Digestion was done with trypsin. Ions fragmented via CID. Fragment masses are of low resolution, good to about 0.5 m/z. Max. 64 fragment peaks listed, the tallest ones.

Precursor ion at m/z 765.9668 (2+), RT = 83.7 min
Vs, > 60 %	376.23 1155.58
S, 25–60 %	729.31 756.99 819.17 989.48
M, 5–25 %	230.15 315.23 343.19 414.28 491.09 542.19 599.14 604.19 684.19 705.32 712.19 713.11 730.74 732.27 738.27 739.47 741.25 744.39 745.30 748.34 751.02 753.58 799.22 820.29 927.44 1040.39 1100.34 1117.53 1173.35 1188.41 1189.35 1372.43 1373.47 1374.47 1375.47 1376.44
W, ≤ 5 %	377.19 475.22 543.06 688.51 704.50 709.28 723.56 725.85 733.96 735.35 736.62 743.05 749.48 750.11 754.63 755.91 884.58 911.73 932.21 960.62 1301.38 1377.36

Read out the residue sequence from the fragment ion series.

The precursor ion at m/z 765.9668 carries charge 2+, so its neutral mass is 1529.919 Da.

y series (read from the C-terminus; start 19.018, water plus a proton):
y1 376.23: +357.21 = K(+229.16)
y2 491.09: +114.86 = D
y3 604.19: +113.10 = L/I
y4 732.27: +128.08 = Q
y5 819.17: +86.90 = S
y7 989.48: +170.31 = possibly A + V, or G + L/I
y8 1117.53: +128.05 = Q
y9 1188.41: +70.88 = A
From the last y ion to the whole peptide (MH+): 342.52 = L/I with the terminal +229.16

b series, read from the N-terminus, beginning at a proton (1.007):
b1 343.19: +342.18 = L/I with the terminal +229.16
b2 414.28: +71.09 = A
b3 542.19: +127.91 = Q
b4 599.14: +56.95 = G
b5 712.19: +113.05 = L/I
b6 799.22: +87.03 = S
b7 927.44: +128.22 = Q
b8 1040.39: +112.95 = L/I
b9 1155.58: +115.19 = D
Between the last b ion and the whole peptide (MH+ - H2O): 357.34 = K(+229.16)

Sequence matched: [+229.1629]-LAQGISQLDK[+229.1629] (theoretical mass 1529.918 Da). The steps do not tell L from I, so the letters chosen there are not shown by the ladders.

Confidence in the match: 99%
Ion assignments:
mz,ion
315.23,a1
343.19,b1
376.23,y1
377.19,y1 M+1
414.28,b2
491.09,y2
542.19,b3
543.06,b3 M+1
599.14,b4
604.19,y3
712.19,b5
713.11,b5 M+1
732.27,y4
756.99,prec-H2O^2
799.22,b6
819.17,y5
820.29,y5 M+1
927.44,b7
989.48,y7
1040.39,b8
1117.53,y8
1155.58,b9
1188.41,y9
1189.35,y9 M+1